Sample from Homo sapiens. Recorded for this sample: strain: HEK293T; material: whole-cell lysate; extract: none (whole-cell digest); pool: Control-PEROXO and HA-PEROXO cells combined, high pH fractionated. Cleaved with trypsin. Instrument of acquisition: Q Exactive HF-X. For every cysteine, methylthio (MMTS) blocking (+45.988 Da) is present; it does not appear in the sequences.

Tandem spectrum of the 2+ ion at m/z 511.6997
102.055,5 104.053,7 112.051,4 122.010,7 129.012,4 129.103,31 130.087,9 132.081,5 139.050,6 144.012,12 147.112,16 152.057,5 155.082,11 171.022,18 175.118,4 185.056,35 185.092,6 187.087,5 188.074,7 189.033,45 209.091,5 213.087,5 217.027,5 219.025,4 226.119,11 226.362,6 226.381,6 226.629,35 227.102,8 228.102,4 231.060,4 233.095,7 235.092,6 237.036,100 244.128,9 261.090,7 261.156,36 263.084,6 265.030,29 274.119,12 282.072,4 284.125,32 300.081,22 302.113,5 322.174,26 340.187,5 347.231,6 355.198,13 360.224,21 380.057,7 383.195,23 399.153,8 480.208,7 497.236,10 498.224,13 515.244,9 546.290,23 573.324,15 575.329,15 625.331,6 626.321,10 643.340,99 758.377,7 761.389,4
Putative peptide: DCDPGEVNK
Confidence: 99%
Formula: C39H63N11O17S2 | Mass error: +0.4 ppm | Bonds covered: 6 of 8 | Taxon: Homo sapiens | Neutral mass: 1021.385 Da | Order taken from the database: D1-C2, G5-E6
Matched peaks: 147.112: y1 | 261.156: y2 | 360.224: y3 | 546.290: y5 | 643.340: y6 | 322.174: y6^2 | 758.377: y7 | 265.030: b2 | 380.057: b3 | 129.103: y1-H2O | 130.087: y1-NH3 | 244.128: y2-NH3 | 625.331: y6-H2O | 626.321: y6-NH3 | 237.036: a2 | 155.082: internal PG | 185.092: internal DP-CO | 213.087: internal DP | 284.125: internal PGE | 383.195: internal PGEV | 399.153: internal DPGE | 497.236: internal PGEVN | 102.055: imm(E)